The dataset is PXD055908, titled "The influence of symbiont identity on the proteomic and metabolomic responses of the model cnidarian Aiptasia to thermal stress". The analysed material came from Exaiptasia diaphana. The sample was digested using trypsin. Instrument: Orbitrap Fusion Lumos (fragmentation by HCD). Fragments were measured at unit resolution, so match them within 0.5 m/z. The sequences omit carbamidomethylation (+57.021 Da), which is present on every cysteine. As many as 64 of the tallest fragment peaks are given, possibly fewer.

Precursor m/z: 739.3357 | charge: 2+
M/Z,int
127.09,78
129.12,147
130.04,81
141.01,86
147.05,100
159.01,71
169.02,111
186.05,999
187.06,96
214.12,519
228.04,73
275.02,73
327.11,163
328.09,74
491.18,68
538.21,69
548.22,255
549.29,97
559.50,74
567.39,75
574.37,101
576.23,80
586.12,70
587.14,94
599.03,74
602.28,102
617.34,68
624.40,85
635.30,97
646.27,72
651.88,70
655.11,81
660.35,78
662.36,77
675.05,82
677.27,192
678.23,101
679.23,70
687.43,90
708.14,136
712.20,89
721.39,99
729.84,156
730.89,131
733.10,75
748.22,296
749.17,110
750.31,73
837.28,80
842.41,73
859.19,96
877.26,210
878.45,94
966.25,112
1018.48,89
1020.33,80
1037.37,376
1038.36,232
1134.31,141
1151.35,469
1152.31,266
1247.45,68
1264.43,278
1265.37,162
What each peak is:
y1	147.05
a2	186.05
b2	214.12
b3	327.11
y4	491.18
y5	548.22
y5 13C	549.29
y10 2+	576.23
y6	677.27
y6 13C	678.23
b6-H2O	712.20
y7	748.22
y7 13C	749.17
y8	877.26
y8 13C	878.45
y9-NH3	1020.33
y9	1037.37
y9 13C	1038.36
y10-NH3	1134.31
y10	1151.35
y10 13C	1152.31
y11-NH3	1247.45
y11	1264.43
y11 13C	1265.37
Top hit: NVLNCEAEGNTEK
Estimated confidence: secure, 99%
Theoretical neutral mass: 1476.6515 Da | Precursor mass error: +3.6 ppm | Intensity explained: 61% | Protein match: GB1/RHD3-type G domain-containing protein (A0A913XZX5) | Position in protein: 218-230 | Observed mass: 1476.657 Da